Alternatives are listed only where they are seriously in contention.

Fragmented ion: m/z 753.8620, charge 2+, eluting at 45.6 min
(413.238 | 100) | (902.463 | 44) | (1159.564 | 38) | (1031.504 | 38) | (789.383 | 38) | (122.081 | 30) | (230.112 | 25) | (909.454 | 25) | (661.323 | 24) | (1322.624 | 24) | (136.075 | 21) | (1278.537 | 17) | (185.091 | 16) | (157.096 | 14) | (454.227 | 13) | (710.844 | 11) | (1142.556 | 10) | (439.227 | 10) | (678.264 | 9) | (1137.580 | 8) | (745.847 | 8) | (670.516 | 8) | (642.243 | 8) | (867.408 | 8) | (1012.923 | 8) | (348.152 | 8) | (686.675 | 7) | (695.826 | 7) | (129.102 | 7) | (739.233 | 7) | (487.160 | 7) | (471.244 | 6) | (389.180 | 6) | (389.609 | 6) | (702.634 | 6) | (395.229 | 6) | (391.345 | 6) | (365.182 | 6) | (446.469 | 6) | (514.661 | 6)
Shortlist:
  SPYQELQGQRSDV - 99%
Modifications: none | Monoisotopic mass: 1505.7110 Da | Error: -1.1 ppm | Share of listed intensity explained: 42% | Bonds covered: 6 of 12 | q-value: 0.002 | From protein: TYRO protein tyrosine kinase-binding protein (TYROBP, O43914) | Neutral mass: 1505.709 Da | Order taken from the database: S1-P2, G8-V13
Ion assignments:
(413.238 | 100) (?) | (902.463 | 44) (y8) | (1159.564 | 38) (y10) | (1031.504 | 38) (y9) | (789.383 | 38) (y7) | (122.081 | 30) (?) | (230.112 | 25) (?) | (909.454 | 25) (?) | (661.323 | 24) (y6) | (1322.624 | 24) (y11) | (136.075 | 21) (immonium Y) | (1278.537 | 17) (?) | (185.091 | 16) (b2) | (157.096 | 14) (a2) | (454.227 | 13) (?) | (710.844 | 11) (?) | (1142.556 | 10) (?) | (439.227 | 10) (?) | (678.264 | 9) (?) | (1137.580 | 8) (?) | (745.847 | 8) (?) | (670.516 | 8) (?) | (642.243 | 8) (?) | (867.408 | 8) (?) | (1012.923 | 8) (?) | (348.152 | 8) (b3) | (686.675 | 7) (?) | (695.826 | 7) (?) | (129.102 | 7) (?) | (739.233 | 7) (?) | (487.160 | 7) (?) | (471.244 | 6) (?) | (389.180 | 6) (internal PYQ) | (389.609 | 6) (?) | (702.634 | 6) (?) | (395.229 | 6) (?) | (391.345 | 6) (?) | (365.182 | 6) (?) | (446.469 | 6) (?) | (514.661 | 6) (?)

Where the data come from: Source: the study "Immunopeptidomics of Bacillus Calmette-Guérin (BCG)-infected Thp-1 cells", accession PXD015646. The sample: organism: Homo sapiens infected with Mycobacterium bovis BCG; strain: THP-1; material: macrophage-like cells (PMA-differentiated); treatment: infection with BCG-GFP; extract: HLA class I-bound peptides (W6/32 immunoprecipitation); fraction: pooled odd HPLC fractions. The spectra come from peptides that were not subjected to protease digestion. The mass spectrometer was Orbitrap Fusion Lumos.